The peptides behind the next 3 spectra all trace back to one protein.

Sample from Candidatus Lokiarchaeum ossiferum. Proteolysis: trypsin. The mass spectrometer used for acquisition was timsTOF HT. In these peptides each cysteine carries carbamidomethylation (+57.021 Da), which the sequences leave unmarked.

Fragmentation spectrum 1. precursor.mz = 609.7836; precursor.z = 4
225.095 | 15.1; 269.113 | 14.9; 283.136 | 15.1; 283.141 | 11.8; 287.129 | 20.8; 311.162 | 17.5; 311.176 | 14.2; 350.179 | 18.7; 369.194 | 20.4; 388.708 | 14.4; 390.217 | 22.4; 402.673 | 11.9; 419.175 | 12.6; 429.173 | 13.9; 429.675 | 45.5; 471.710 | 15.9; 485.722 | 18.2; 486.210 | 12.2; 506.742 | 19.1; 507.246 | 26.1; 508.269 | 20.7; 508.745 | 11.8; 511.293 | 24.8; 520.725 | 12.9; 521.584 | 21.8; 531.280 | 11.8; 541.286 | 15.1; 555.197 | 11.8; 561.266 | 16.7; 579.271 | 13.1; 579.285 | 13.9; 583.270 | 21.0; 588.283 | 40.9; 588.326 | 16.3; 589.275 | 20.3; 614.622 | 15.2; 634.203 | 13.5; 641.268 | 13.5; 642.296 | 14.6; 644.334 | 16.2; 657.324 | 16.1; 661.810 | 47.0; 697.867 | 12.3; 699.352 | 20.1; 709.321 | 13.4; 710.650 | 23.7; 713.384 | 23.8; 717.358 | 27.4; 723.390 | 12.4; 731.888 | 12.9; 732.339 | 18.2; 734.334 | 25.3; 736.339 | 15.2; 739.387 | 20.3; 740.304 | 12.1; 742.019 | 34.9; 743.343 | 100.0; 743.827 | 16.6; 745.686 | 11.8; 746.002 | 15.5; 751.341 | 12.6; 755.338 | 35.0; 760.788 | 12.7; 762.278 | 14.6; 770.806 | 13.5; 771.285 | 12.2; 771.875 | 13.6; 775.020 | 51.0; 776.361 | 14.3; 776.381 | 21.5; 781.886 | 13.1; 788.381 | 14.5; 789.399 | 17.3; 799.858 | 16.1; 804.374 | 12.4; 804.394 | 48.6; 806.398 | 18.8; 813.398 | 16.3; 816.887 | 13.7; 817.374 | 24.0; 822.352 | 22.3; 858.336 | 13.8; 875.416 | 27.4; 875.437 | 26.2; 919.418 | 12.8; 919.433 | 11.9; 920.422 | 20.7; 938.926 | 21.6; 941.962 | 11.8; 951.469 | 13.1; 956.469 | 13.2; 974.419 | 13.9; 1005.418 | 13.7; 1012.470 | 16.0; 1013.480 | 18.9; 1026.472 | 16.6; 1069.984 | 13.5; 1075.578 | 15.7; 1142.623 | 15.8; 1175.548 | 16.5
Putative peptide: LANKDDFFYFYHSAGELNER
Estimated probability: 99%
Peak labels:
y12 2+: 743.343
y19 3+: 775.020
b7: 804.394
y11 2+: 661.810
y10 2+: 588.283
y6: 717.358
y8: 875.416
y12-H2O 2+: 734.334
y15-H2O 2+: 938.926
y6-H2O: 699.352
y9 2+: 506.742
y9 iso1: 1013.480
y6-H2O 2+: 350.179
y10: 1175.548
b6: 657.324
y9: 1012.470
y7: 788.381
y13 2+: 816.887
y16 2+: 1005.418
y10-H2O 2+: 579.271
b8: 951.469
y18 3+: 751.341
y4: 531.280

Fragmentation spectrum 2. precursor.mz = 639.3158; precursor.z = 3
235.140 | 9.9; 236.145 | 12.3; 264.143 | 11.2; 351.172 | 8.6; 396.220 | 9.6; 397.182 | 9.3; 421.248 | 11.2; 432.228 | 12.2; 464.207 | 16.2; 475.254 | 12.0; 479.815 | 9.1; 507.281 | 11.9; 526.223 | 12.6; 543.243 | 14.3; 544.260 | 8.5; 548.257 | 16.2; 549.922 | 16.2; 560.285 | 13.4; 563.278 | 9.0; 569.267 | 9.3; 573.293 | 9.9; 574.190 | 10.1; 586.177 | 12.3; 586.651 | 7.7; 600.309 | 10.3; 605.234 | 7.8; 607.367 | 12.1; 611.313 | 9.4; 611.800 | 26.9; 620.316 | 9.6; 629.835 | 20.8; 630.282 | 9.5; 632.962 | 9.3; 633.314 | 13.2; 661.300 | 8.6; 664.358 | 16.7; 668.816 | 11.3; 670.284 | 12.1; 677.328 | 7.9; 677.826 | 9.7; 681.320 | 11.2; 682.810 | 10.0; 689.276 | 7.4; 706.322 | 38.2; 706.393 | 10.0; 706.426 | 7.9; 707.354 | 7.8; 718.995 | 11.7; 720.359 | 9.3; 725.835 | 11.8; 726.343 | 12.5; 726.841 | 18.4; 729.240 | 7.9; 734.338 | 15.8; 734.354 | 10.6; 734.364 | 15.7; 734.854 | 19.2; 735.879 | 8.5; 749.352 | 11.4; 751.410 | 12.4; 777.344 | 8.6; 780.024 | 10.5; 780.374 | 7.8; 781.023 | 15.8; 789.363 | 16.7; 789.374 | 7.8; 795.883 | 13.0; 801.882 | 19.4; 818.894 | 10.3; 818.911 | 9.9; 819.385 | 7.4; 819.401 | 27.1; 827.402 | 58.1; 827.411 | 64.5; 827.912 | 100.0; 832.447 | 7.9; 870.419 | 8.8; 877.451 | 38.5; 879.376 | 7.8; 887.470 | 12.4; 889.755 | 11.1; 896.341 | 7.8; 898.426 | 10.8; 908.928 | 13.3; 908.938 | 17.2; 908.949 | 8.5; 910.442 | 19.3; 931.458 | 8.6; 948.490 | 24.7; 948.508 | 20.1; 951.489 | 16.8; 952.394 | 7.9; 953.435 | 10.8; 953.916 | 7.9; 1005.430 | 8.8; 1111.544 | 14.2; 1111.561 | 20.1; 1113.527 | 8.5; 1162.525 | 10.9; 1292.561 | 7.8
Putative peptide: VYSVNNQYAGNSLACKK
Estimated probability: 99%
Peak labels:
y15 2+: 827.402
y8: 877.451
y11-NH3 2+: 611.800
y9: 948.490
y10: 1111.561
y13-NH3 2+ iso2: 726.841
y16 2+: 908.938
p-H2O 3+: 633.314
y13-NH3 2+ iso1: 726.343
y13-NH3 2+: 725.835
y12-NH3 2+: 668.816
y13 2+: 734.354
y15-NH3 2+: 818.894
y6: 706.393
a2: 235.140
y11 2+: 620.316
y11-H2O 2+: 611.313
b5: 563.278
y9-NH3: 931.458
b6: 677.328

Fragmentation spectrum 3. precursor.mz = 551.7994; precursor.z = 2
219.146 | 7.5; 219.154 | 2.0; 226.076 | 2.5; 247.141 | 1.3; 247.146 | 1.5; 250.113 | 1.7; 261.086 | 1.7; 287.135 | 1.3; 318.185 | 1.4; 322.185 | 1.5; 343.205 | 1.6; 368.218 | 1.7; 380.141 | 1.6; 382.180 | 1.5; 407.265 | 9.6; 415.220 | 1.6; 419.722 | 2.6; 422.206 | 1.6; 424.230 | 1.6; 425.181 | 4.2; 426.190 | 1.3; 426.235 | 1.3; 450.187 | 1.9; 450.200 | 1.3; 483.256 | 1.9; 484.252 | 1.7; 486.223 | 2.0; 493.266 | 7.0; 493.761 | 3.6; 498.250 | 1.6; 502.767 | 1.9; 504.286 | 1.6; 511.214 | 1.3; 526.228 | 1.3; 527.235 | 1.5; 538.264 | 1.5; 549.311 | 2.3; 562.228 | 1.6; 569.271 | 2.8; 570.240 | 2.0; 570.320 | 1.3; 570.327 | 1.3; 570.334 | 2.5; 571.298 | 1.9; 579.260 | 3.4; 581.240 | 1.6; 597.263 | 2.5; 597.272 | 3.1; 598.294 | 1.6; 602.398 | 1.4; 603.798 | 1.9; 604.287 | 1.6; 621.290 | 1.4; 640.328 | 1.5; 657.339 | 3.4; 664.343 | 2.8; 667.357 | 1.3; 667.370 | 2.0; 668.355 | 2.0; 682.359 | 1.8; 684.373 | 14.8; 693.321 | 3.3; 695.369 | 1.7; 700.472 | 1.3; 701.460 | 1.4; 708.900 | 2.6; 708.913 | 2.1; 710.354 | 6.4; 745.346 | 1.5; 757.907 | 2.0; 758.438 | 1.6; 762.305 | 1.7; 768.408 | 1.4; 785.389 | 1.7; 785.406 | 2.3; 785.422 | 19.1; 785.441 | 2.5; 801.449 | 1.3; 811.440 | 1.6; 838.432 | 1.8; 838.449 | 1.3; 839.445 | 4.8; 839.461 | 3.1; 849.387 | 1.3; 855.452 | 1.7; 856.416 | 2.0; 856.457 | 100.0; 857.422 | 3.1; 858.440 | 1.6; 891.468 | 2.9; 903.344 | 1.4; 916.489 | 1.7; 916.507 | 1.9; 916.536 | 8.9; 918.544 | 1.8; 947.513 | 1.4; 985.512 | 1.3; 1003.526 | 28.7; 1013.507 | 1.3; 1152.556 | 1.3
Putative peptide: VFATNYFLK
Estimated probability: 99%
Peak labels:
y7: 856.457
y8: 1003.526
y6: 785.422
y5: 684.373
y3: 407.265
a2: 219.146
y8-H2O 2+: 493.266
internal-NYF: 425.181
y7-H2O 2+: 419.722
b2: 247.146
internal-NYFL: 538.264
b3: 318.185
internal-ATN: 287.135
internal-TNYF: 526.228
y4: 570.327
y7-H2O: 838.449
y8-H2O: 985.512
internal-ATNY: 450.200

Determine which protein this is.
Phosphoenolpyruvate carboxykinase [GTP] (pckG, A0ABY6HWC6).

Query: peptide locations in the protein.
LANKDDFFYFYHSAGELNER (180-199), VYSVNNQYAGNSLACKK (219-235), VFATNYFLK (502-510).

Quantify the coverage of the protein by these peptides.
The peptides include 46 of the 630 residues of the protein (7%).